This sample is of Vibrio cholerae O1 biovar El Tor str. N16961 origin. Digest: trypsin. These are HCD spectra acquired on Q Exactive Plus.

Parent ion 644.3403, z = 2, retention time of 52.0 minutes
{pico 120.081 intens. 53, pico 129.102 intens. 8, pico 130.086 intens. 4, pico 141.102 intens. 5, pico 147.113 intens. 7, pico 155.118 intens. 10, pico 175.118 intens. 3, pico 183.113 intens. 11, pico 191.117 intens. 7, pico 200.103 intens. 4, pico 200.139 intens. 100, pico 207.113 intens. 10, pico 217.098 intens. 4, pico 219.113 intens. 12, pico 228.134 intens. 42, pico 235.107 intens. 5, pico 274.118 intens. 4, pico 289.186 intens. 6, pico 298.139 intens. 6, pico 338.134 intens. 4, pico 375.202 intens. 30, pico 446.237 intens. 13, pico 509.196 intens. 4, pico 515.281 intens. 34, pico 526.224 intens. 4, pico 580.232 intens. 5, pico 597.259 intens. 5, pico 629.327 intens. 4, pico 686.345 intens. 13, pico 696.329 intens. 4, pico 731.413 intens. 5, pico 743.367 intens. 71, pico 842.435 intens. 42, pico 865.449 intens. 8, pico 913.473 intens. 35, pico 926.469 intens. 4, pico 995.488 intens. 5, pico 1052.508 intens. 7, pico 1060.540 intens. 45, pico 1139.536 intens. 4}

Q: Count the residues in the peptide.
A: Number of residues: 13.

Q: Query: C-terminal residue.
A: It is lysine (K).

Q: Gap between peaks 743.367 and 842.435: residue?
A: Gap 99.068: valine (V), residue mass 99.068.

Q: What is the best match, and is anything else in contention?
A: NIFAVGGNPEAAK (confidence 0.99)

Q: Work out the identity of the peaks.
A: 147.113 = y1 | 289.186 = y3 | 515.281 = y5 | 629.327 = y6 | 686.345 = y7 | 743.367 = y8 | 842.435 = y9 | 913.473 = y10 | 1060.540 = y11 | 228.134 = b2 | 375.202 = b3 | 446.237 = b4 | 129.102 = y1-H2O | 130.086 = y1-NH3 | 1052.508 = b11-H2O | 200.139 = a2 | 191.117 = internal-FA-CO | 219.113 = internal-FA | 298.139 = internal-PEA | 120.081 = imm F

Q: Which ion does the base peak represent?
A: The identity of the m/z 200.139 peak is a2: the first 2 residues (NI), charge 1+, minus CO.

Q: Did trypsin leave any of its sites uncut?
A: Zero.

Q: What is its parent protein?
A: Galactoside ABC transporter, permease protein (VC_1328, Q9KSD0), residues 210 to 222.

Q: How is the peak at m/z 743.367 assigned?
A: m/z 743.367 is identified as y8, representing the last 8 residues (GGNPEAAK), charge 1+.